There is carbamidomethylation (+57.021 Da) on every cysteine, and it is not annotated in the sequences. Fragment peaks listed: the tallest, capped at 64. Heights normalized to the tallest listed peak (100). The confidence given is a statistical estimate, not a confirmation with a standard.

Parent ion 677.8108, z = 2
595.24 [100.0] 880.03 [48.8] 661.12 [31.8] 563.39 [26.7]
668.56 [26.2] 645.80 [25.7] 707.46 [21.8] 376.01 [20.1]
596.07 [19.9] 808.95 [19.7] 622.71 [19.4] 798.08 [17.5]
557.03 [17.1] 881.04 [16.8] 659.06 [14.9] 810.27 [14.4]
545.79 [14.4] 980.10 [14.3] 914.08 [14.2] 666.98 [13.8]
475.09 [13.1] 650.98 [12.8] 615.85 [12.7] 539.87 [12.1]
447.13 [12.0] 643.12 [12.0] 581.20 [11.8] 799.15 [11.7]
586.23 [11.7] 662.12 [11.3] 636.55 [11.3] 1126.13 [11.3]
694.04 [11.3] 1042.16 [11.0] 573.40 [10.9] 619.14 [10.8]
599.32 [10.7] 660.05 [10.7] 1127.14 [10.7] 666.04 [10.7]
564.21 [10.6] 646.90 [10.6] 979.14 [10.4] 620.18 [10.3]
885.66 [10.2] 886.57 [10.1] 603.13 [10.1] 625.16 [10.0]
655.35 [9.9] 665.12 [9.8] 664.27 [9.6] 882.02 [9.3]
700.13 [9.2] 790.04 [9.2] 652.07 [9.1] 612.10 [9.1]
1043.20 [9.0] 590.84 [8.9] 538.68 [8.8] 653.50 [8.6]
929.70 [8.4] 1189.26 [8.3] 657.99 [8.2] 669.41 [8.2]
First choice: LDFVADHPFM(ox)F (confidence 0.50); IDFVADHPFM(ox)F (confidence 0.50)
Identified fragments (first sequence): 376.01 -> b3; 447.13 -> a4; 475.09 -> b4; 557.03 -> y4; 595.24 -> b10++; 643.12 -> b6-H2O; 661.12 -> b6; 662.12 -> b6 iso1; 668.56 -> precursor-H2O++; 694.04 -> y5; 880.03 -> y7; 881.04 -> y7 iso1; 979.14 -> y8; 1189.26 -> b10

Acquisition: enzyme=trypsin. Frag. method: CID. Fragment masses are of low resolution, good to about 0.5 m/z.